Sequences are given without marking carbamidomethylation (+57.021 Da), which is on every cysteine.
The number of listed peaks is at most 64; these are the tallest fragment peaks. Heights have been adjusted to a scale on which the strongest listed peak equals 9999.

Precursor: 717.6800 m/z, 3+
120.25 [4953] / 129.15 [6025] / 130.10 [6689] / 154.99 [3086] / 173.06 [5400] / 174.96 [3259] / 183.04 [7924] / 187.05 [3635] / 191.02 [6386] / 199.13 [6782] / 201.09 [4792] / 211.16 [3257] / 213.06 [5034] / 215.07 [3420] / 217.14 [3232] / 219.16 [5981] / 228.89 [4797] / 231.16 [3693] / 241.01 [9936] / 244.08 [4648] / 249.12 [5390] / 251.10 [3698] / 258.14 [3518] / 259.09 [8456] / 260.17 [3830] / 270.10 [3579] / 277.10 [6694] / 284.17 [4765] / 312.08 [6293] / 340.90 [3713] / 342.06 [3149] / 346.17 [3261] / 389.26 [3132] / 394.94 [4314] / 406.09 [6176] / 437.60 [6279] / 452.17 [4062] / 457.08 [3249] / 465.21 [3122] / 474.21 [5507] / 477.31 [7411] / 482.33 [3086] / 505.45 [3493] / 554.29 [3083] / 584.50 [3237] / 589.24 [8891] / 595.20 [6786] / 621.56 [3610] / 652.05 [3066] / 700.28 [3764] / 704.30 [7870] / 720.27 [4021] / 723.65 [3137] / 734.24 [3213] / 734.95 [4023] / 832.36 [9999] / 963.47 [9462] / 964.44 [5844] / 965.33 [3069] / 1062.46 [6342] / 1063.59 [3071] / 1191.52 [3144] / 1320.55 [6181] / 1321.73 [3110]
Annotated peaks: 174.96 [y1+ +R], 389.26 [y3+ +LT], 589.24 [y5+ +LS], 704.30 [y6+ +D], 832.36 [y7+ +K], 963.47 [y8+ +M], 1062.46 [y9+ +V], 1191.52 [y10+ +E], 1320.55 [y11+ +E], 734.24 [y12++ +F], 183.04 [b2+ +(pyro)-QA], 312.08 [b3+ +E], 154.99 [a2+], 964.44 [y8+ iso1], 1063.59 [y9+ iso1], 1321.73 [y11+ iso1]
Best hit: (pyro)-QAEETAAFEEVMKDLSLTR
Probability correct: 99%
Monoisotopic mass: 2150.0201 Da; Explained intensity: 29%; Cleavages seen: 12 of 18; Residues whose order the peaks leave open: Q1-A2, E4-A7, L15-S16, L17-T18

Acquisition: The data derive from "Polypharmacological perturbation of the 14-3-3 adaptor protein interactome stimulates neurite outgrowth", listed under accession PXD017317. The material is from Rattus norvegicus. Sample details: material: cortical neuron lysate; time: 7 days in vitro; extract: GST-14-3-3 epsilon pull-down. Proteins were digested with trypsin. Acquisition instrument: Orbitrap Fusion. Fragment tolerance: 0.5 m/z.